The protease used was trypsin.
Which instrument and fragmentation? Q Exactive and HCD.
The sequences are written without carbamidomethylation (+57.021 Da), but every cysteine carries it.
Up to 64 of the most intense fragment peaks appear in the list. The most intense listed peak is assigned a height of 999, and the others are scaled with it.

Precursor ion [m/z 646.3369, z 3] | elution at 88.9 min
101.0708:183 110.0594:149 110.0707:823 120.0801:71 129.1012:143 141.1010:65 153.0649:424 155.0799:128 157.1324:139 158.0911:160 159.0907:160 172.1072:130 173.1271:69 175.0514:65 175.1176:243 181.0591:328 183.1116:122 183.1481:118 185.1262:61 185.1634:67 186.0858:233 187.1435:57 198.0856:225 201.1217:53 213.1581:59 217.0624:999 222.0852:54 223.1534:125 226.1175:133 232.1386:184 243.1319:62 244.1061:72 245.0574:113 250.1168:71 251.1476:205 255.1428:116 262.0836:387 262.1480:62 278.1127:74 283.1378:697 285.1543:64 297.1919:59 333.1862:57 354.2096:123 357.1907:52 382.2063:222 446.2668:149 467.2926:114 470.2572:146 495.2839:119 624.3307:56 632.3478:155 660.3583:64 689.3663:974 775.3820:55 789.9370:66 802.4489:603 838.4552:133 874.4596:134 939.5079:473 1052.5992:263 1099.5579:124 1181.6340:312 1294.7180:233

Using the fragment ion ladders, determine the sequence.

A precursor at m/z 646.3369 with charge 3+ means a neutral mass of 1935.989 Da.

y ladder from the C-terminus, baseline water + proton = 19.018:
y1 175.1176: +156.0998 = R
y2 262.1480: +87.0304 = S
y3 333.1862: +71.0382 = A
y4 446.2668: +113.0806 = L/I
y5 632.3478: +186.0810 = W
y6 689.3663: +57.0185 = G
y7 802.4489: +113.0826 = L/I
y8 939.5079: +137.0590 = H
y9 1052.5992: +113.0913 = L/I
y10 1181.6340: +129.0348 = E
y11 1294.7180: +113.0840 = L/I
How far from the last y ion to MH+? 642.28 = an unassigned stretch

Partial sequence: [642.28]LELHLGWLASR. L stands for leucine or isoleucine, which have the same mass.

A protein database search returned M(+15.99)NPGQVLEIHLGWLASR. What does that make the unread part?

- M(+15.99)NPGQV: calculated 642.280, observed 642.28
The whole peptide comes to 1935.999 Da, against 1935.989 measured.

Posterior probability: 99%
Annotation: 689.3663 = y6+; 110.0707 = imm. H; 283.1378 = int PGQ; 802.4489 = y7+; 939.5079 = y8+; 262.0836 = b2+; 1181.6340 = y10+; 1052.5992 = y9+; 175.1176 = y1+; 1294.7180 = y11+; 186.0858 = int GQ; 198.0856 = b2-CH4SO+; 382.2063 = int PGQV; 251.1476 = int IH; 101.0708 = imm. Q; 159.0907 = imm. W; 158.0911 = y1-NH3+; 632.3478 = y5+; 446.2668 = y4+; 470.2572 = y8++; 157.1324 = int LA-CO; 838.4552 = y15++; 155.0799 = int PG; 223.1534 = int IH-CO; 245.0574 = b2-NH3+; 244.1061 = int GW; 185.1634 = int VL-CO; 789.9370 = y14++; 285.1543 = int GQV; 243.1319 = int LE; 262.1480 = y2+; 185.1262 = int LA; 213.1581 = int VL; 333.1862 = y3+; 624.3307 = int PGQVLE; 357.1907 = int LGW